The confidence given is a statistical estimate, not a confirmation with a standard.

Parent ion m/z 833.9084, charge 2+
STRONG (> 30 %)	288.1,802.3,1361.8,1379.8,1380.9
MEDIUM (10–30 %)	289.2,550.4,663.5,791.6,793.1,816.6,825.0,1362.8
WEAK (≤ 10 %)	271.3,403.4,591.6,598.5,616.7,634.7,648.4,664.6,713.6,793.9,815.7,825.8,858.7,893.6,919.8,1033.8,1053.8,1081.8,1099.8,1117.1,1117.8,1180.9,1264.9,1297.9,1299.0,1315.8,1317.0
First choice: ELEDM(ox)NQKLFDLR [very strong]
Mods: oxidation on M5; Calculated mass: 1665.8032 Da; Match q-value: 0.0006; Precursor neutral mass: 1665.802 Da; Order not shown by the fragments: E1-E3, L12-R13
Peak assignments: y2 288.1, y3 403.4, y4 550.4, y5 663.5, y6 791.6, y7 919.8, y8 1033.8, y9 1180.9, y10²⁺ 648.4, b9 1117.8, b10 1264.9, b11 1379.8, y2-NH3 271.3, b9-H2O 1099.8, b11-H2O 1361.8, precursor-H2O²⁺ 825.0, y5 M+1 664.6, b11 M+1 1380.9

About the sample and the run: Digestion protease: trypsin. Low-resolution MS/MS; allow 0.5 m/z on fragment masses.